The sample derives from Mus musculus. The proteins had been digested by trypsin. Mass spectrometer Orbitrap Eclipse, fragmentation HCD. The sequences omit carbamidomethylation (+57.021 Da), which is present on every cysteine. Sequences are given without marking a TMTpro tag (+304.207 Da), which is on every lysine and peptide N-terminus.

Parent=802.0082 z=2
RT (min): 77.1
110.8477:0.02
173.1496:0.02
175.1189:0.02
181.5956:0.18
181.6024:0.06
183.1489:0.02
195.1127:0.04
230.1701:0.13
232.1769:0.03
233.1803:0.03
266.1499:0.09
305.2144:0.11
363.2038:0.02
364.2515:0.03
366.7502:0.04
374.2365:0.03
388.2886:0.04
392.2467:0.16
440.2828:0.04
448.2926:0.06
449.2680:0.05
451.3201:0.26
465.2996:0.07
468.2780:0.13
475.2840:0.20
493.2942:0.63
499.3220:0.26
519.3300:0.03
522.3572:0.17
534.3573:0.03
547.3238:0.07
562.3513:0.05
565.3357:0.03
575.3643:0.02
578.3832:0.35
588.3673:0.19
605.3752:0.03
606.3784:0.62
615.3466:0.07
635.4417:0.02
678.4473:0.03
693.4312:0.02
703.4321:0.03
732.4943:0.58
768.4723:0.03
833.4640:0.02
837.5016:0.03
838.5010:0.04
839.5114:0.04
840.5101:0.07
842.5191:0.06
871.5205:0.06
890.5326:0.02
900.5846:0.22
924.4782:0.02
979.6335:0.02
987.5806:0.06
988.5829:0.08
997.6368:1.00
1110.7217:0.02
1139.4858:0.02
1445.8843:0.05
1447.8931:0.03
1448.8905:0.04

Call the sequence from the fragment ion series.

Precursor: m/z 802.0082; charge: 2+; neutral mass: 1602.002 Da.

Series: y; read from: C-terminus; start: water plus a proton (19.018):
y1 451.3201: +432.3023 = K(+304.21)
y2 522.3572: +71.0371 = A
y3 635.4417: +113.0845 = L/I
y4 732.4943: +97.0526 = P
y6 900.5846: +168.0903 = possibly A + P (order not shown)
y7 997.6368: +97.0522 = P
y8 1110.7217: +113.0849 = L/I
From the end of the y ladder to the whole peptide (MH+): 492.29 = possibly G + M, or S + T, after taking off the terminal +304.21 (order not shown)

b ions read from the N-terminal end; the starting point is a proton (1.007):
b1 392.2467: +391.2394 = S with the terminal +304.21
b2 493.2942: +101.0475 = T
b3 606.3784: +113.0842 = L/I
b4 703.4321: +97.0537 = P
b6 871.5205: +168.0884 = possibly A + P (order not shown)

What the steps support is STLP(168.0884 Da)PLAK; they leave the rest open. Read L as L or I.

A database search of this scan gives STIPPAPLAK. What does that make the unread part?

The gap of 168.0884 is PA, calculated 168.090.
Its calculated mass is 1602.000 Da, and the precursor gives 1602.002.

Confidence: 99%
Peaks accounted for:
ion	m/z
PP internal	195.1127
PPA internal	266.1499
tag ion	305.2144
PPAP internal	363.2038
a1	364.2515
b1	392.2467
y1	451.3201
a2	465.2996
b2-H2O	475.2840
b2	493.2942
y7++	499.3220
y2	522.3572
PPAPLA internal	547.3238
a3	578.3832
b3-H2O	588.3673
b3	606.3784
y3	635.4417
b4	703.4321
y4	732.4943
b6	871.5205
y6	900.5846
y7	997.6368
y8	1110.7217